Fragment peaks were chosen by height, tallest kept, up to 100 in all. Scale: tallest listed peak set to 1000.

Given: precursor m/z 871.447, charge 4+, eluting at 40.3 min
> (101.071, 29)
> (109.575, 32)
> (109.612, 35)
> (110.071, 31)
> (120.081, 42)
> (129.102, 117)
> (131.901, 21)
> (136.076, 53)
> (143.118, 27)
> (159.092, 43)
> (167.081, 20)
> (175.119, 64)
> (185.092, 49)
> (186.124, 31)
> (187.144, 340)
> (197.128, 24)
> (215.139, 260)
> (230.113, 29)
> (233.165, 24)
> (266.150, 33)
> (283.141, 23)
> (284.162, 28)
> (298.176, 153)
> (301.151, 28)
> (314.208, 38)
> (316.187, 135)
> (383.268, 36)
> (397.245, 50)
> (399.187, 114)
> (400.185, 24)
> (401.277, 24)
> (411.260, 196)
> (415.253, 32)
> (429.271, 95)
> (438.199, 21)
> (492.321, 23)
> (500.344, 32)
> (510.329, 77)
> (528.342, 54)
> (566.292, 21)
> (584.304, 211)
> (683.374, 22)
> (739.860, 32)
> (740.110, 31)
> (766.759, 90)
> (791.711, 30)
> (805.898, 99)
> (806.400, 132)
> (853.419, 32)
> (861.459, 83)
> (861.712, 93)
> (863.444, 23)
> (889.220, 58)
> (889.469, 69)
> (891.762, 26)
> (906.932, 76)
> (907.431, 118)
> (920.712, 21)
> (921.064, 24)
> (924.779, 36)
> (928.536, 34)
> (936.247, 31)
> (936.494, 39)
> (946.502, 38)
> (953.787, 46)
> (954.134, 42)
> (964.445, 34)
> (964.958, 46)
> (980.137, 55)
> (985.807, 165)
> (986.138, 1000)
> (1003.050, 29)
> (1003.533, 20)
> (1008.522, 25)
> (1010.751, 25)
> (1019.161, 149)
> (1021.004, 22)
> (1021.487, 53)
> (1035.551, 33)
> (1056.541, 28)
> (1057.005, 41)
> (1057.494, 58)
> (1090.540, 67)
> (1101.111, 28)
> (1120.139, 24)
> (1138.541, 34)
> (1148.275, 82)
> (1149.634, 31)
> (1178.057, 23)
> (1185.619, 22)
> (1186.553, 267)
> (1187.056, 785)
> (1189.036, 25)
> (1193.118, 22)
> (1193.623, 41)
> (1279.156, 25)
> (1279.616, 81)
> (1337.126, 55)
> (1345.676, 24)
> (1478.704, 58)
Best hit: TLTLVPSVDGKPYALDSDGNC(pam)WRVYPFIER (35%); alternatively none of these (65%)
Measured neutral mass: 3481.759 Da
Peaks accounted for: {"y1": 175.12, "y12++": 805.90, "y14++": 906.93, "y15++": 964.45, "y19++": 1186.55, "y25+++": 985.81, "b2": 215.14, "b3": 316.19, "b4": 429.27, "b5": 528.34, "y19-NH3++": 1178.06, "b2-H2O": 197.13, "b3-H2O": 298.18, "b4-H2O": 411.26, "b5-H2O": 510.33, "a2": 187.14, "a4": 401.28, "a5": 500.34, "internal-VPS-H2O": 266.15, "internal-VPS": 284.16, "internal-DGK": 301.15, "internal-TLV": 314.21, "internal-LVPS": 397.25, "internal-PSVD": 399.19, "internal-PSVDGK": 584.30, "imm. F": 120.08, "imm. Y": 136.08, "imm. W": 159.09, "y12++ M+1": 806.40, "y14++ M+1": 907.43}

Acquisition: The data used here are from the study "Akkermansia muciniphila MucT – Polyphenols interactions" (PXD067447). Biological source: Akkermansia muciniphila ATCC BAA-835. The sample: strain: MucT (ATCC BAA-835); material: cells; medium: basal medium; treatment: vehicle control; time: 21 h. Protease: trypsin. Fragment spectra were generated by HCD and measured on Orbitrap Exploris 480.